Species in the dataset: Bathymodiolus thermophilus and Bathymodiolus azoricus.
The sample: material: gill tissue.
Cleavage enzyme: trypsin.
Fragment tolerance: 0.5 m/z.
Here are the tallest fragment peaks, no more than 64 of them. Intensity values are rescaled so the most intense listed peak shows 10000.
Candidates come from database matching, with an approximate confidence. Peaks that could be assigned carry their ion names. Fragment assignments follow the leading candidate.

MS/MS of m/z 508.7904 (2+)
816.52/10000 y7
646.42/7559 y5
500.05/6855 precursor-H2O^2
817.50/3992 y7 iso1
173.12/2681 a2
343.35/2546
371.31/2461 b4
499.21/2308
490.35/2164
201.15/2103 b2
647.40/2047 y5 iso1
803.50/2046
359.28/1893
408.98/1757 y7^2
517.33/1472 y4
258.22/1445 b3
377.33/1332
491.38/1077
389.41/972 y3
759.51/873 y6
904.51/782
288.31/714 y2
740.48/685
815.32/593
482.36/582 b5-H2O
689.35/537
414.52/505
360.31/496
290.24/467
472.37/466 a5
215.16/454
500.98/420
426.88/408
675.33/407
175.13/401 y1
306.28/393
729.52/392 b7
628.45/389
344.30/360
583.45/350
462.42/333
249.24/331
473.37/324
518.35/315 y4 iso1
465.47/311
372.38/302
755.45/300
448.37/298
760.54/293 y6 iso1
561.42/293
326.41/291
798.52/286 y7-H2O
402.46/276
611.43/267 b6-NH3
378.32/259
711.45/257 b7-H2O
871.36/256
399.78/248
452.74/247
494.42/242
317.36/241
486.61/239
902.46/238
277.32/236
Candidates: {"SLGIEQTLR": "99%"}
Modifications: none
Monoisotopic mass: 1015.5662 Da
Cleavages seen: 7 of 8
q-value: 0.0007
Order not shown by the fragments: S1-L2